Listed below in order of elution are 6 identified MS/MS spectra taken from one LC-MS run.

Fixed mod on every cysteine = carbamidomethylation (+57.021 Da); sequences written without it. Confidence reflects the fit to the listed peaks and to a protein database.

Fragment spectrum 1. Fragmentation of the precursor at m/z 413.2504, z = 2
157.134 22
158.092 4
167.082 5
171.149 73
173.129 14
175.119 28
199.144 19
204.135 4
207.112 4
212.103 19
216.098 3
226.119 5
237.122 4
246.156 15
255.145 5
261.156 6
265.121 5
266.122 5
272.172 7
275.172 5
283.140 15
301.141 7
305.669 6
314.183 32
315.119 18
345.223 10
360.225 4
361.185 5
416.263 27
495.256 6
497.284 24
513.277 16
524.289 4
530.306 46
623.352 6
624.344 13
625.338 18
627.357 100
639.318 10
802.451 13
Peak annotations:
y1	175.119
y2	246.156
y3	345.223
y4	416.263
y5	530.306
y6	627.357
y6^2	314.183
b2	199.144
y1-17	158.092
y5-17	513.277
y6-17^2	305.669
a2	171.149
internal PN	212.103
internal PNA	283.140
Assignment: VVPNAVAR
Assignment confidence: 95%
Modifications: none; Intensity explained: 65%; Backbone bonds with an ion: 6 of 7; Precursor neutral mass: 824.486 Da; Order not fixed by the main ion series: none

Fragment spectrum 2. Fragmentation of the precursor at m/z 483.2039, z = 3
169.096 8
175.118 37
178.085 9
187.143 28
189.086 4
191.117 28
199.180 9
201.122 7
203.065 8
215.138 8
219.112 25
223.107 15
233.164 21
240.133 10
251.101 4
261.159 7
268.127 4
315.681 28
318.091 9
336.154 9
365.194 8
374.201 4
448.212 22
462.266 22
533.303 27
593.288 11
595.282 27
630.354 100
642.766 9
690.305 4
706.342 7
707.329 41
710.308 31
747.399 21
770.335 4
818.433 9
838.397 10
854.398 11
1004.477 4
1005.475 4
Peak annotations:
y1	175.118
y4	448.212
y5	595.282
y6	710.308
y7	838.397
y11^2	642.766
b2	251.101
a2	223.107
internal SDD	318.091
Assignment: YSDDEKDFSADR
Assignment confidence: 99%
Modifications: none; Intensity explained: 25%; Backbone bonds with an ion: 7 of 11; Precursor neutral mass: 1446.590 Da; Order not fixed by the main ion series: D3-E5, S9-D11

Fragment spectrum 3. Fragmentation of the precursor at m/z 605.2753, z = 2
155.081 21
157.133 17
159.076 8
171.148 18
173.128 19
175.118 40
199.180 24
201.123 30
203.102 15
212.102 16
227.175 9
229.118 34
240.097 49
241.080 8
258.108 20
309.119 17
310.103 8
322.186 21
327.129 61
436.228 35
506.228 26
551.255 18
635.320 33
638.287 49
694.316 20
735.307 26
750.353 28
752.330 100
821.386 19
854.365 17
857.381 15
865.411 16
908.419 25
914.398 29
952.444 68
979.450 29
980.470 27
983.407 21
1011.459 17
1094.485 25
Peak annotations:
y1	175.118
y2	322.186
y3	436.228
y4	551.255
y5	638.287
y6	752.330
y7	865.411
y8	952.444
b2	258.108
y6-17	735.307
b2-18	240.097
b2-17	241.080
b3-18	327.129
internal SL-28	173.128
internal SL	201.123
Assignment: EQSLNSDNFR
Assignment confidence: 99%
Modifications: none; Intensity explained: 52%; Backbone bonds with an ion: 8 of 9; Precursor neutral mass: 1208.536 Da; Order not fixed by the main ion series: E1-Q2

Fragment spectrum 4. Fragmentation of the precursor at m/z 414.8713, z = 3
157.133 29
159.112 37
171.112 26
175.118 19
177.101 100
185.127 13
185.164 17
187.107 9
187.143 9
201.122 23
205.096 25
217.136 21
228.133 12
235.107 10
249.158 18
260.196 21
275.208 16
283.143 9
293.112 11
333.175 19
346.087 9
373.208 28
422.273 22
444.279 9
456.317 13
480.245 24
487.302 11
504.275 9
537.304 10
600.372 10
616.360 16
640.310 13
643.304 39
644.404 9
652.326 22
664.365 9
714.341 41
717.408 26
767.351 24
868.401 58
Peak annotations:
y2	275.208
y3	422.273
y4	537.304
y5	652.326
y6	767.351
y7	868.401
b2	171.112
b3	228.133
internal DDD	346.087
Assignment: AVGFTDDDFKK
Assignment confidence: 99%
Modifications: none; Intensity explained: 23%; Backbone bonds with an ion: 8 of 10; Precursor neutral mass: 1241.592 Da; Order not fixed by the main ion series: A1-V2

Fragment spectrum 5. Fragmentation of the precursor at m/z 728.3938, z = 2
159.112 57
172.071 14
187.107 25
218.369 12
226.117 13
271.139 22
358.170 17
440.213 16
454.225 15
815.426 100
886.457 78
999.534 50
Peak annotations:
y7	815.426
y8	886.457
y9	999.534
b2	187.107
b4	358.170
b3-18	226.117
b5-17	440.213
a2	159.112
internal GN	172.071
internal VGN	271.139
internal PQEV	454.225
Assignment: SVGNVIAPQEVTNK
Assignment confidence: 90%
Modifications: none; Intensity explained: 97%; Backbone bonds with an ion: 5 of 13; Precursor neutral mass: 1454.773 Da; Order not fixed by the main ion series: S1-V2, G3-N4, P8-K14

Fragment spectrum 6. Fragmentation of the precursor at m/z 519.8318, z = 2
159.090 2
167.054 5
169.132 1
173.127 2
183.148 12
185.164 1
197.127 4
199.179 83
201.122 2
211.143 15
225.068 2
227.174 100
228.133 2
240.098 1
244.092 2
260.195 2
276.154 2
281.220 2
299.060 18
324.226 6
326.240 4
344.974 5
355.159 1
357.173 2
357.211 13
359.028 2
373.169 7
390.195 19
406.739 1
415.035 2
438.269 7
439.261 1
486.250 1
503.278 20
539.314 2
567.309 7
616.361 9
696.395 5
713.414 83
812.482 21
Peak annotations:
y2	276.154
y3	390.195
y4	503.278
y5	616.361
y6	713.414
y6^2	357.211
y7	812.482
b2	227.174
b3	326.240
y3-17	373.169
y4-17	486.250
a2	199.179
internal VP-28	169.132
internal PL-28	183.148
internal VP	197.127
internal PL	211.143
internal LN	228.133
internal NE	244.092
internal PLL	324.226
internal LNE	357.173
internal PLLN	438.269
internal PLLNE	567.309
Assignment: LLVPLLNEK
Assignment confidence: 98%
Modifications: none; Intensity explained: 88%; Backbone bonds with an ion: 6 of 8; Precursor neutral mass: 1037.649 Da; Order not fixed by the main ion series: E8-K9

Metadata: Proteins were proteolysed with trypsin. Measured on Q Exactive.